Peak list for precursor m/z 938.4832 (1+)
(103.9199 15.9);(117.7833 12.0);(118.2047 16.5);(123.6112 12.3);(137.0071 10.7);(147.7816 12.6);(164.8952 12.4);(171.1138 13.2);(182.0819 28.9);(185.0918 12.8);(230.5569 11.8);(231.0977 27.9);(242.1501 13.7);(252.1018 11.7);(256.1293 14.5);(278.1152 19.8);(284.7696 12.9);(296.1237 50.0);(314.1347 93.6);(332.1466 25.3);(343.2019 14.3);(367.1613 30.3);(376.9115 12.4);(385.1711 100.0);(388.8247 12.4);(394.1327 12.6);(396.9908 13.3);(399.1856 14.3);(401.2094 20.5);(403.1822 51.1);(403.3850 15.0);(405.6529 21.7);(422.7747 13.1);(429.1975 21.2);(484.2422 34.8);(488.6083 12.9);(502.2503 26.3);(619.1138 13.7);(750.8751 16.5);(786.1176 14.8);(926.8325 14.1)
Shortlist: {"ETTAVALAY": "secure, 99%"}
Mods: none | Formula: C42H67N9O15 | Theoretical neutral mass: 937.4757 Da | Precursor mass error: +0.3 ppm | Bond coverage: 5 of 8 | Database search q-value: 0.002 | Neutral mass: 937.476 Da
Fragment annotation: {"b4-H2O": 385.1711, "b4": 403.1822, "b5-H2O": 484.2422, "y1": 182.0819, "b2": 231.0977, "b5": 502.2503, "b3": 332.1466, "AVA internal": 242.1501}

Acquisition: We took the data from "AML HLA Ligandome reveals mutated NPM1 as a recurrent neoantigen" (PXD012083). The sample comes from Homo sapiens. Experimental condition: material: peripheral blood mononuclear cells; clinical group: acute myeloid leukemia; extract: HLA-bound peptides (immunoprecipitation). The peptides were not produced by a protease digestion step. Precursor fragmentation: HCD.